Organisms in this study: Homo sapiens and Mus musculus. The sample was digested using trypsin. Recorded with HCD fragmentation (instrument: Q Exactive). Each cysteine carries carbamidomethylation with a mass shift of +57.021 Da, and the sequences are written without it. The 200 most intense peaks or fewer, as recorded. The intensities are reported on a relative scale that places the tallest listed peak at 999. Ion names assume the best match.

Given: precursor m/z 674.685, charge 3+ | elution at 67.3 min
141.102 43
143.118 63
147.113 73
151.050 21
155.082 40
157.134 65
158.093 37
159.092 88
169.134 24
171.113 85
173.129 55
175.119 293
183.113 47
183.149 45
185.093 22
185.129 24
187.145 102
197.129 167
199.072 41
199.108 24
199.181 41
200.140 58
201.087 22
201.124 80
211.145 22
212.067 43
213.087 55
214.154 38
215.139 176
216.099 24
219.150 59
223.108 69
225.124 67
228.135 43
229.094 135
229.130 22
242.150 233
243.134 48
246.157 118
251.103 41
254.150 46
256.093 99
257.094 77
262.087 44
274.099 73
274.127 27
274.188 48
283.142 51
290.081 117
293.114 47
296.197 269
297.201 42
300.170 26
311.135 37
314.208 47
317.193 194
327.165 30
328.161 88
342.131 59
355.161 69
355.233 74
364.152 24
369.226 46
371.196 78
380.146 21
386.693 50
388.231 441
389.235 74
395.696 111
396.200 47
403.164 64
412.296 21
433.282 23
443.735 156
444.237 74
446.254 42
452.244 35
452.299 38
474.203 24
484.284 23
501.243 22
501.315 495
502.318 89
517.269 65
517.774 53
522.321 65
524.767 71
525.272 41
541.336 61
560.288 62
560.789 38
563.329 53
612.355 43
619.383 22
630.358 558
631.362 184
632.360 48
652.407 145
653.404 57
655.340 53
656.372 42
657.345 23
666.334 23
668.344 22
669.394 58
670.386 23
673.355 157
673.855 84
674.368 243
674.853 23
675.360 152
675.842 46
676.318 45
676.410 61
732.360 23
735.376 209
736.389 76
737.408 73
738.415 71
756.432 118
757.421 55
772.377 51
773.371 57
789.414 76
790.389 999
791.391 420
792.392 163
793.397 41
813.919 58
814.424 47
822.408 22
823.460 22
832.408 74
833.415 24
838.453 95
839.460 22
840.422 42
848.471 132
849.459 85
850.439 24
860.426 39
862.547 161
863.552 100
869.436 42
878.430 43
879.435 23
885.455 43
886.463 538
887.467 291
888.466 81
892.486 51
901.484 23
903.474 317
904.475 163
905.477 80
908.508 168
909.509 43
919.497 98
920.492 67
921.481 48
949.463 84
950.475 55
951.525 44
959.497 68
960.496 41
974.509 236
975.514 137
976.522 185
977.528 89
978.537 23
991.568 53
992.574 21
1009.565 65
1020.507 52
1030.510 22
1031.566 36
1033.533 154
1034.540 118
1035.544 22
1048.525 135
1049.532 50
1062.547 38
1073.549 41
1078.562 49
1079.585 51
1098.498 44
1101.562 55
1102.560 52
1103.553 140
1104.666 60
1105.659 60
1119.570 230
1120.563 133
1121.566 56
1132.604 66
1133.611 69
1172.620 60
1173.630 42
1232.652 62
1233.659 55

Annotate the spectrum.
175.119  y1+ +R
246.157  y2+ +A
317.193  y3+ +A
388.231  y4+ +A
501.315  y5+ +L
630.358  y6+ +E
790.389  y7+ +C
395.696  y7++
903.474  y8+ +L
452.244  y8++
974.509  y9+ +A
1103.553  y10+ +E
171.113  b2+ +VA
412.296  b4+ +KL
541.336  b5+ +E
669.394  b6+ +Q
756.432  b7+ +S
919.497  b8+ +Y
1048.525  b9+ +E
524.767  b9++
1119.570  b10+ +A
560.288  b10++
1232.652  b11+ +L
158.093  y1-NH3+
229.130  y2-NH3+
300.170  y3-NH3+
484.284  y5-NH3+
772.377  y7-H2O+
386.693  y7-H2O++
885.455  y8-H2O+
141.102  b3-H2O++
901.484  b8-H2O+
1101.562  b10-H2O+
143.118  a2+
157.134  int(AL-CO)
185.129  int(AL)
200.140  int(AK)
201.087  int(EA)
215.139  int(LE-CO)
216.099  int(QS)
223.108  int(SY-CO)
225.124  int(LE-H2O)
243.134  int(LE)
251.103  int(SY)
262.087  int(CE-CO)
290.081  int(CE)
293.114  int(YE)
364.152  int(YEA)
371.196  int(LEQ)
380.146  int(SYE)
403.164  int(LCE)
474.203  int(EALC)
389.235  y4+ iso1
396.200  y7++ iso1
502.318  y5+ iso1
525.272  b9++ iso1
560.789  b10++ iso1
631.362  y6+ iso1
632.360  y6+ iso2
791.391  y7+ iso1
792.392  y7+ iso2
793.397  y7+ iso3
904.475  y8+ iso1
905.477  y8+ iso2
975.514  y9+ iso1
1049.532  b9+ iso1
1102.560  b10-H2O+ iso1
1233.659  b11+ iso1

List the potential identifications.
VAKLEQSYEALCELAAAR (secure)

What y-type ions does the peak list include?
y1, y2, y3, y4, y5, y6, y7, y8, y9 and y10.

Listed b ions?
b2, b4, b5, b6, b7, b8, b9, b10 and b11.

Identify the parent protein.
Spectrin beta chain, non-erythrocytic 2 (SPTBN2, O15020, Homo sapiens), residues 616 to 633.